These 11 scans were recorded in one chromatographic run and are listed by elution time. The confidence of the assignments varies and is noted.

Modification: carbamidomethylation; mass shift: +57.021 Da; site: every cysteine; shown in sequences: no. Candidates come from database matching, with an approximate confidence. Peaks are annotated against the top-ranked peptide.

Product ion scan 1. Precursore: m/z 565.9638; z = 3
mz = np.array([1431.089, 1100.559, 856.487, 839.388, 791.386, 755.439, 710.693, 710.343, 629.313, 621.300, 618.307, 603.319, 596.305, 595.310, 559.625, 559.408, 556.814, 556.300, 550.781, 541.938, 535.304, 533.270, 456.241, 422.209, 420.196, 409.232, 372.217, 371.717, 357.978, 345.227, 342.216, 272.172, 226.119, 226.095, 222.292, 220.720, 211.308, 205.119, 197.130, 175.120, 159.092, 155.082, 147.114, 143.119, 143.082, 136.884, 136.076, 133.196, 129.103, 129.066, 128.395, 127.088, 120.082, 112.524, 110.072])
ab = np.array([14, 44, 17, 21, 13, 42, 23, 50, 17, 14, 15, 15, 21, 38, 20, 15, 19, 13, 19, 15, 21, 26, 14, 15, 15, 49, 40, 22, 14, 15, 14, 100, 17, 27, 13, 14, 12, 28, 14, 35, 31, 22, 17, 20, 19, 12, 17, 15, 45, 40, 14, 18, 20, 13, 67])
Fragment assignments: y1+ +R = 175.120, y2+ +P = 272.172, y3+ +H = 409.232, y3++ = 205.119, y4+ +W = 595.310, y5+ +D = 710.343, y6+ +E = 839.388, y6++ = 420.196, b6+ = 755.439, b7+ +T = 856.487, b9+ +ED = 1100.559, b9++ = 550.781, prec-H2O+++ = 559.625, H immonium = 110.072, W immonium = 159.092
Candidate sequences:
  KRLIEDTEDWHPR as its M+1 isotope	99%
Calculated monoisotopic mass: 1693.8536 Da | Share of listed intensity explained: 44% | Bonds covered: 7 of 12 | Order not fixed by the main ion series: K1-D6

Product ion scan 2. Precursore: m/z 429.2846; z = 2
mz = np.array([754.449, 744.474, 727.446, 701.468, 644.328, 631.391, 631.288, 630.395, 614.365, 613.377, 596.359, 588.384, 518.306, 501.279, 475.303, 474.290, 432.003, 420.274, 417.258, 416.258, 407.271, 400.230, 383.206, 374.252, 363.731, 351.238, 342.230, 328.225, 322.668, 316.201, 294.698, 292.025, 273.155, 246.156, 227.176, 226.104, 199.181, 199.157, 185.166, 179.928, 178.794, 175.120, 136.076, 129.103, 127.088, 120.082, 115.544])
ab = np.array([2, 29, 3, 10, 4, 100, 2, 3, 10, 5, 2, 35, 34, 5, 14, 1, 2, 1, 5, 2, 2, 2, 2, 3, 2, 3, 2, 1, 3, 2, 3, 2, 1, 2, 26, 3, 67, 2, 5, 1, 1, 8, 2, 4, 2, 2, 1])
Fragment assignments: y1+ +R = 175.120, y2+ +A = 246.156, y3+ +K(carb) = 417.258, y4+ +T = 518.306, y5+ +L = 631.391, y5++ = 316.201, y6+ +L = 744.474, b2+ +IL = 227.176, b6++ = 342.230, y3-NH3+ = 400.230, y4-NH3+ = 501.279, y5-H2O+ = 613.377, y5-NH3+ = 614.365, y6-NH3+ = 727.446, a2+ = 199.181, prec-H2O++ = 420.274, TK(carb) internal = 273.155, LLT internal = 328.225
Candidate sequences:
  ILLTK(carb)AR	90%
Calculated monoisotopic mass: 856.5494 Da | Mass error: +6.1 ppm | Share of listed intensity explained: 72% | Bonds covered: 6 of 6 | Order not fixed by the main ion series: none

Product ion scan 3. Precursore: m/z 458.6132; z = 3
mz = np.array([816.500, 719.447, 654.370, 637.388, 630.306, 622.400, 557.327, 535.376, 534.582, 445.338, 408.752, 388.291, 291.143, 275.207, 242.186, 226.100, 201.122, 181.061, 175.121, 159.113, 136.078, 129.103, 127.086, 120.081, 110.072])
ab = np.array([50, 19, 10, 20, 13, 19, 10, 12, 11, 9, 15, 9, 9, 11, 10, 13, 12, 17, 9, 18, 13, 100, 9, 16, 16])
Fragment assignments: y2+ +KK = 275.207, y3+ +L = 388.291, y5+ +SF = 622.400, y6+ +P = 719.447, y7+ +P = 816.500, y7++ = 408.752, y11++ = 637.388, b5+ = 557.327, b6+ +P = 654.370, y1-H2O+ = 129.103, a2+ = 159.113, SL internal = 201.122, LK internal = 242.186, F immonium = 120.081
Candidate sequences:
  VSLKEPPSFLKK as its M+1 isotope	99%
Calculated monoisotopic mass: 1371.8126 Da | Share of listed intensity explained: 71% | Bonds covered: 6 of 11 | Order not fixed by the main ion series: S2-E5, S8-F9

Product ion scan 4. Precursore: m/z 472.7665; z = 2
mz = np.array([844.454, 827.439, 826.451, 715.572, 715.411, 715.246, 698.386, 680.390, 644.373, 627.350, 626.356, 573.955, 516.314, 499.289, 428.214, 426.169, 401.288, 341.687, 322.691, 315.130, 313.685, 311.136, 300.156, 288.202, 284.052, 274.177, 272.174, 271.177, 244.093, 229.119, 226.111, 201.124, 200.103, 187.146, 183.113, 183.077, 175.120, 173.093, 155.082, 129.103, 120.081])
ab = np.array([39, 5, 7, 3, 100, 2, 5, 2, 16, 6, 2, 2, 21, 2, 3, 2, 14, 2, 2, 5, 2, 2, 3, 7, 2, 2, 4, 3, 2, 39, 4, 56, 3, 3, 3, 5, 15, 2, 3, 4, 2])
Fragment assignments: y1+ +R = 175.120, y2+ +L = 288.202, y3+ +L = 401.288, y4+ +D = 516.314, y5+ +Q = 644.373, y5++ = 322.691, y6+ +A = 715.411, y7+ +E = 844.454, b2+ +VE = 229.119, b3+ +A = 300.156, b4+ +Q = 428.214, y2-NH3+ = 271.177, y4-NH3+ = 499.289, y5-H2O+ = 626.356, y5-NH3+ = 627.350, y5-H2O++ = 313.685, y6-NH3+ = 698.386, y7-H2O+ = 826.451, a2+ = 201.124, AQ internal = 200.103, QD internal = 244.093, AQD internal = 315.130
Candidate sequences:
  VEAQDLLR as its M+1 isotope	99%
Calculated monoisotopic mass: 942.5134 Da | Share of listed intensity explained: 87% | Bonds covered: 7 of 7 | Order not fixed by the main ion series: none

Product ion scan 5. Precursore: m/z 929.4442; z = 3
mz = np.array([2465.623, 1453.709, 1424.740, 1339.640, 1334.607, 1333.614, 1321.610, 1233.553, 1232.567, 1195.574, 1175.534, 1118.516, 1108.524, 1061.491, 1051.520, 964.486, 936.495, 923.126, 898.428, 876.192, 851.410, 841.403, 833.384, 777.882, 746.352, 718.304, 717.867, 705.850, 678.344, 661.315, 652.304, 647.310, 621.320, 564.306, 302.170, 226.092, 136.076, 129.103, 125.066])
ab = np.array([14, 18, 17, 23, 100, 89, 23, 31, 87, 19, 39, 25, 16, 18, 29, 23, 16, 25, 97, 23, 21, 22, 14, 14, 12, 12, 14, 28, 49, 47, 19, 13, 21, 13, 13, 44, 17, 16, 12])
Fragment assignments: y6+ = 564.306, y7+ +G = 621.320, y8+ +G = 678.344, y9+ +Y = 841.403, y10+ +G = 898.428, y11+ +Y = 1061.491, y12+ +G = 1118.516, y13+ +G = 1175.534, y14+ +G = 1232.567, y15+ +T = 1333.614, b9+ = 851.410, b10+ +L = 964.486, b11+ +S = 1051.520, b13+ +GS = 1195.574, b15+ +GS = 1339.640, y1-H2O+ = 129.103, y8-NH3+ = 661.315, b8-H2O+ = 746.352, b9-H2O+ = 833.384, b15-H2O+ = 1321.610, a10+ = 936.495, SIT internal = 302.170, Y immonium = 136.076, y15+ isotope = 1334.607
Candidate sequences:
  TGRFSTGGSLSGSGSITGGGYGYGGGSSSVK as its M+1 isotope	99%
Calculated monoisotopic mass: 2784.2951 Da | Share of listed intensity explained: 74% | Bonds covered: 15 of 30 | Order not fixed by the main ion series: T1-S9, G12-S13, G14-S15, G26-K31

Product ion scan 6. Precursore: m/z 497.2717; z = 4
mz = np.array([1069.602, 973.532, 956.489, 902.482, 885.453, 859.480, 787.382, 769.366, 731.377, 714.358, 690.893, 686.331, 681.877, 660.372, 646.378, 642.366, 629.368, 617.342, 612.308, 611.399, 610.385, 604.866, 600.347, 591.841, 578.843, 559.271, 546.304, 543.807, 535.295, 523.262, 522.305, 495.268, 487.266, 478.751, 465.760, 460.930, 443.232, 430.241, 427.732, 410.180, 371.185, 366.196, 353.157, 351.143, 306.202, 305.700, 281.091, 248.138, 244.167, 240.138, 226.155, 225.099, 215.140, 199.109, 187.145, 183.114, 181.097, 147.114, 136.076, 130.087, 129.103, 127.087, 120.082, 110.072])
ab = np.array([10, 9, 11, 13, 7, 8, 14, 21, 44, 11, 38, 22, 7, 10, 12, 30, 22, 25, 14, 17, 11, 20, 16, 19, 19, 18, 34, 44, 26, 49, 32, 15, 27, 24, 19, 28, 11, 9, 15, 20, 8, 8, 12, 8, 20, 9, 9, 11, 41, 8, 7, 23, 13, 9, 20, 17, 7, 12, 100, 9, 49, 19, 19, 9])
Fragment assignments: y1+ +K = 147.114, y5+ = 546.304, y6+ +A = 617.342, y7+ +N = 731.377, y7++ = 366.196, y8+ +K(carb) = 902.482, y9+ +A = 973.532, y9++ = 487.266, y10++ +L = 543.807, y11++ +L = 600.347, b2+ +SH = 225.099, b3+ +Q = 353.157, b4+ +G = 410.180, b5+ +I = 523.262, b6+ +Y = 686.331, b7+ +T = 787.382, y1-H2O+ = 129.103, y1-NH3+ = 130.087, y7-NH3+ = 714.358, y8-NH3+ = 885.453, y8-NH3++ = 443.232, y9-NH3+ = 956.489, y9-NH3++ = 478.751, y10-NH3++ = 535.295, y11-NH3++ = 591.841, y12-NH3++ = 642.366, b7-H2O+ = 769.366, a5+ = 495.268, TL-CO internal = 187.145, TL internal = 215.140, H immonium = 110.072, Y immonium = 136.076
Candidate sequences:
  SHQGIYTLLAK(carb)NAGGERK	75%

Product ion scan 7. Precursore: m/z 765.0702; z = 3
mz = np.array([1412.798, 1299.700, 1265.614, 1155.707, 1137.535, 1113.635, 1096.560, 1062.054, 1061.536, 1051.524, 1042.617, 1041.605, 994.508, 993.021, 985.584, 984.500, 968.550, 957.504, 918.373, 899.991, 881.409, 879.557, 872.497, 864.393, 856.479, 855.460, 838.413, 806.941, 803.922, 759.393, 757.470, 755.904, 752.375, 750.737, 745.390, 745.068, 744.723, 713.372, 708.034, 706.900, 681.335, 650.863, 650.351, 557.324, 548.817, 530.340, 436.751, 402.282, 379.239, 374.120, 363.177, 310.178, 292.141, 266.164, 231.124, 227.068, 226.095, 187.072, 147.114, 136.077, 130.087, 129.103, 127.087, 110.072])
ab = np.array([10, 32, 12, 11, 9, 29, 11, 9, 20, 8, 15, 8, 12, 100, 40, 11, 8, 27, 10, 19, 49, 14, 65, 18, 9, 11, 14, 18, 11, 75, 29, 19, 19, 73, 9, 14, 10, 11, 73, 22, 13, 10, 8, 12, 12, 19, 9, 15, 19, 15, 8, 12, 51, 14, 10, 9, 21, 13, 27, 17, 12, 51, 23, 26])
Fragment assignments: y1+ +K = 147.114, y3+ +RV = 402.282, y4+ +Q = 530.340, y6+ +NL = 757.470, y6++ = 379.239, y7+ +D = 872.497, y7++ = 436.751, y8+ +I = 985.584, y9+ +Q = 1113.635, y9++ = 557.324, y11+ +GE = 1299.700, y11++ = 650.351, y12+ +L = 1412.798, y12++ = 706.900, y14++ +AE = 806.941, y15++ +V = 856.479, y16++ +S = 899.991, y17++ +D = 957.504, y18++ +A = 993.021, y19++ +H = 1061.536, y19+++ = 708.034, b6+ = 681.335, b7+ +A = 752.375, b8+ +E = 881.409, b9+ +L = 994.508, b10+ +G = 1051.524, y1-H2O+ = 129.103, y1-NH3+ = 130.087, y7-NH3+ = 855.460, y8-NH3+ = 968.550, y9-NH3++ = 548.817, y18-NH3++ = 984.500, b2-NH3+ = 292.141, b3-NH3+ = 363.177, b8-NH3+ = 864.393, prec-NH3+++ = 759.393, AD internal = 187.072, H immonium = 110.072
Candidate sequences:
  K(carb)HADSVAELGEQIDNLQRVK	80%
  (carb)-KHADSVAELGEQIDNLQRVK	5%

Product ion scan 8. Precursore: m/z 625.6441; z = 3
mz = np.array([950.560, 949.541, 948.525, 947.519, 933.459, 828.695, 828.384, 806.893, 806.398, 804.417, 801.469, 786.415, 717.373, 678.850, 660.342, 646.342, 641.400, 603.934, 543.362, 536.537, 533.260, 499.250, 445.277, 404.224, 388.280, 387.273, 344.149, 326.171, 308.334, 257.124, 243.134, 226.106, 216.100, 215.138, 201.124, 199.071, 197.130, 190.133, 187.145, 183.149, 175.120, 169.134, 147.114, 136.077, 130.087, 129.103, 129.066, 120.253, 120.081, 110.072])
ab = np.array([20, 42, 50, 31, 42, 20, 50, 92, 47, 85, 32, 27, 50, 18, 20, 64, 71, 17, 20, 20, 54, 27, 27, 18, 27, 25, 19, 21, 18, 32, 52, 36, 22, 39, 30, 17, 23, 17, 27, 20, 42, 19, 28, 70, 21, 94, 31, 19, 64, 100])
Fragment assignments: y1+ +K = 147.114, y3+ +QE = 404.224, y4+ +E = 533.260, y5+ +L = 646.342, y6+ +A = 717.373, y7+ +S = 804.417, y8+ +E = 933.459, b2+ +LE = 243.134, b4+ +QQ = 499.250, b7+ +VDD = 828.384, y1-H2O+ = 129.103, y1-NH3+ = 130.087, y7-H2O+ = 786.415, a2+ = 215.138, DDL internal = 344.149
Candidate sequences:
  LEQQVDDLESALEQEK as its M+1 isotope	99%
Calculated monoisotopic mass: 1872.8953 Da | Share of listed intensity explained: 36% | Bonds covered: 10 of 15 | Order not fixed by the main ion series: L1-E2, V5-D7, Q14-E15

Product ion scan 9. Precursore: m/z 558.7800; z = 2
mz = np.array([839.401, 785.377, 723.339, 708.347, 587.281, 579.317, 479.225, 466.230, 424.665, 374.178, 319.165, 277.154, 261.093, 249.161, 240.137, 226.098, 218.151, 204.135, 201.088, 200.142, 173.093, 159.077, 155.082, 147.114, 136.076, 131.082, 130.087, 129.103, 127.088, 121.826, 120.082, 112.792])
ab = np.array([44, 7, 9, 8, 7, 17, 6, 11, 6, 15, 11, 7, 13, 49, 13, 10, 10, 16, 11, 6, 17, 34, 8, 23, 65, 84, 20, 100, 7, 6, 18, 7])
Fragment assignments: y1+ +K = 147.114, y2+ +G = 204.135, y3+ +D = 319.165, y4+ +F = 466.230, y5+ +L = 579.317, y6+ +E = 708.347, y7+ +M = 839.401, b2+ +YI = 277.154, y1-H2O+ = 129.103, y1-NH3+ = 130.087, a2+ = 249.161, ME internal = 261.093, IME internal = 374.178, F immonium = 120.082, Y immonium = 136.076
Candidate sequences:
  YIMELFDGK as its M+1 isotope	70%
  YLMELFDGK as its M+1 isotope	25%

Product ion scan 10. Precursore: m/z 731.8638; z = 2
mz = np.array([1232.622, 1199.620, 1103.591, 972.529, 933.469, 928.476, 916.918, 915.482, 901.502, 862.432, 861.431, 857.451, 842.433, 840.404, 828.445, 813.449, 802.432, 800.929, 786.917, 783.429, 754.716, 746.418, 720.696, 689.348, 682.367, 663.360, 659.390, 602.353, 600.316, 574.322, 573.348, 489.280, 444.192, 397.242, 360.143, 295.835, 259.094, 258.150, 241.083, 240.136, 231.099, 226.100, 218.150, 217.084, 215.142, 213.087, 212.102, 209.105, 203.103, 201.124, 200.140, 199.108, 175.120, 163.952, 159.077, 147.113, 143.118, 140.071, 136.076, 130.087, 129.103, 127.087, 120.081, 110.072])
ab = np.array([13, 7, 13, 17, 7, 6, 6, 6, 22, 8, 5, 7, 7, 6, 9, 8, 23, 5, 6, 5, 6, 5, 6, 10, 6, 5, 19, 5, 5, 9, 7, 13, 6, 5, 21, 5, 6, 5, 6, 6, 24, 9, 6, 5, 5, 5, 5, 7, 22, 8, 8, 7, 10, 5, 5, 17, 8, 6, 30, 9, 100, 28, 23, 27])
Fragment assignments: y1+ +K = 147.113, y2+ +A = 218.150, y5+ +ENI = 574.322, y6+ +D = 689.348, y7+ +L = 802.432, y8+ +V = 901.502, y10+ +MA = 1103.591, y11+ +E = 1232.622, b2+ +TE = 231.099, b3+ +E = 360.143, y1-H2O+ = 129.103, y1-NH3+ = 130.087, y2-H2O+ = 200.140, y2-NH3+ = 201.124, b2-H2O+ = 213.087, a2+ = 203.103
Candidate sequences:
  TEEMAVLDENIAK	99%
Calculated monoisotopic mass: 1461.7021 Da | Mass error: +7.5 ppm | Share of listed intensity explained: 43% | Bonds covered: 8 of 12 | Order not fixed by the main ion series: T1-E2, M4-A5, E9-I11

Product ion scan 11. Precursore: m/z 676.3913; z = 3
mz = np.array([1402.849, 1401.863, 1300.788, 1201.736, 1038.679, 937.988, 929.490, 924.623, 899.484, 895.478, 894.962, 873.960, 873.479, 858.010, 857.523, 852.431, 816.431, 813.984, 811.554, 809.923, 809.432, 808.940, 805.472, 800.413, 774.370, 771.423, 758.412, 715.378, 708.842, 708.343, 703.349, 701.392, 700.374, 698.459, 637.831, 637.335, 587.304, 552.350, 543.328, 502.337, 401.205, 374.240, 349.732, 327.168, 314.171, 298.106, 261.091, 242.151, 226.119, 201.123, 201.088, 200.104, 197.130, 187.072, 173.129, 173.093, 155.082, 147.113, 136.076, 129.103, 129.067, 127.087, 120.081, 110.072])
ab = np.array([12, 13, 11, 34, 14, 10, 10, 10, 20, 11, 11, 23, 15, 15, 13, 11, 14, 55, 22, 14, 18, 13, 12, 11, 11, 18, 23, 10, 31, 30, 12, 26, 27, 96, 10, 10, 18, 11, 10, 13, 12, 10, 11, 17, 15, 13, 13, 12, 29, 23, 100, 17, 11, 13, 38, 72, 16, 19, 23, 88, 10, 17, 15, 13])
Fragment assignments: y1+ +K = 147.113, y3+ +NL = 374.240, y4+ +K = 502.337, y6+ +PV = 698.459, y6++ = 349.732, y8+ +LL = 924.623, y9+ +N = 1038.679, y10+ +Y = 1201.736, y11+ +V = 1300.788, y12+ +T = 1401.863, y14++ +PQ = 813.984, b2+ +AE = 201.088, b3+ +L = 314.171, b4+ +S = 401.205, y1-H2O+ = 129.103, y14-NH3++ = 805.472, a2+ = 173.093, PQT internal = 327.168, PVKNL internal = 552.350, Y immonium = 136.076
Candidate sequences:
  AELSPQTVYNLLPVKNLK	99%
Calculated monoisotopic mass: 2026.1463 Da | Mass error: +2.9 ppm | Share of listed intensity explained: 47% | Bonds covered: 12 of 17 | Order not fixed by the main ion series: A1-E2, P5-Q6, P13-V14, N16-L17

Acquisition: Organisms in this study: Anolis carolinensis and Pogona vitticeps. Sample conditions: material: back skin. Peptides were generated by digestion with trypsin. Fragmentation: HCD; instrument: Orbitrap Exploris 480.